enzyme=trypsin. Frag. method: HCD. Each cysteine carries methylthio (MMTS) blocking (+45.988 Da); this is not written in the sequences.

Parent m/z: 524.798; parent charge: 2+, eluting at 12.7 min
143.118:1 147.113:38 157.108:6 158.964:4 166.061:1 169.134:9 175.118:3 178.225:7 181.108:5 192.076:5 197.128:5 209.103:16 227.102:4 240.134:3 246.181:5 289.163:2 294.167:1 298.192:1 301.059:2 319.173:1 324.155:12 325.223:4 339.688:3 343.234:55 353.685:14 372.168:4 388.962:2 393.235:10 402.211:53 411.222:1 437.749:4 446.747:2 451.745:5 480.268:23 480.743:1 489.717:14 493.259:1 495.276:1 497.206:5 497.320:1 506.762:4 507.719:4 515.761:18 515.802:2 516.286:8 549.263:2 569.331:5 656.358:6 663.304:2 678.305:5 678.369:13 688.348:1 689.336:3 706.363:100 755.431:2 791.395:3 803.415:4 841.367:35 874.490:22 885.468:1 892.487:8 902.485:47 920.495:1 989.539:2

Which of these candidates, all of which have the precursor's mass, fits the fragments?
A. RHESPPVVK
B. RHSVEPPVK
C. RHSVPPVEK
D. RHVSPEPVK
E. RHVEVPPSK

D, namely RHVSPEPVK. The counts of b and y ions that match are 10 for A, 15 for B, 10 for C, 18 for D and 9 for E.

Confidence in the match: 0.99
Peak labels: 147.113 = y1, 169.134 = internal-PV-CO, 197.128 = internal-PV, 227.102 = internal-PE, 246.181 = y2, 289.163 = b5++, 294.167 = b2, 324.155 = internal-PEP, 325.223 = y3-H2O, 343.234 = y3, 353.685 = b6++, 393.235 = b3, 402.211 = b7++, 446.747 = y8++, 451.745 = b8++, 480.268 = b4, 516.286 = parent-NH3++, 569.331 = y5, 656.358 = y6, 678.369 = a6, 688.348 = b6-H2O, 689.336 = b6-NH3, 706.363 = b6, 755.431 = y7, 803.415 = b7, 874.490 = a8, 892.487 = y8, 902.485 = b8